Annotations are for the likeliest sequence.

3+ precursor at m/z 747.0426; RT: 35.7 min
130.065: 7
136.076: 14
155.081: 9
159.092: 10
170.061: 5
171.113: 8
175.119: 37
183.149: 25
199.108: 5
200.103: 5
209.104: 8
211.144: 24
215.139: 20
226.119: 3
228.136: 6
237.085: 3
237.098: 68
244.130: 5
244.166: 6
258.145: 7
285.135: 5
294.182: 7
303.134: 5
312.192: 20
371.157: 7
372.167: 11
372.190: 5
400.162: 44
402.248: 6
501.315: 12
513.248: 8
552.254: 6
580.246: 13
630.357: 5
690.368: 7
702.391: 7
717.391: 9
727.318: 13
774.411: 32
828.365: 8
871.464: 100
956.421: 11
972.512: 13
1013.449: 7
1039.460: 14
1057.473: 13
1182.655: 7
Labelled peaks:
| m/z | ion |
|---|---|
| 175.119 | y1 |
| 402.248 | y3 |
| 501.315 | y4 |
| 630.357 | y5 |
| 717.391 | y6 |
| 774.411 | y7 |
| 871.464 | y8 |
| 972.512 | y9 |
| 1182.655 | y11 |
| 580.246 | b6 |
| 727.318 | b7 |
| 828.365 | b8 |
| 956.421 | b9 |
| 1057.473 | b10 |
| 1039.460 | b10-H2O |
| 552.254 | a6 |
| 155.081 | internal PG |
| 171.113 | internal TP-CO |
| 183.149 | internal PL-CO |
| 199.108 | internal TP |
| 200.103 | internal AQ |
| 211.144 | internal PL |
| 215.139 | internal LT |
| 228.136 | internal VQ |
| 285.135 | internal HF |
| 294.182 | internal TPL-H2O |
| 312.192 | internal TPL |
| 371.157 | internal PGSE |
| 400.162 | internal DHF |
Call: GAQADHFTQTPLTPGSEVQVR (confidence 0.99)
Modifications: none
Chemical formula: C96H151N29O33
Intensity explained: 72%
Bond coverage: 13 of 20
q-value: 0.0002
Taxon: Equus caballus
Neutral mass: 2238.106 Da

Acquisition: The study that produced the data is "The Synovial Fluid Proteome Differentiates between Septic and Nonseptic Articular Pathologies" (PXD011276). Taxonomy: Equus caballus. Protein cleavage by trypsin. Analysis was carried out on Q Exactive.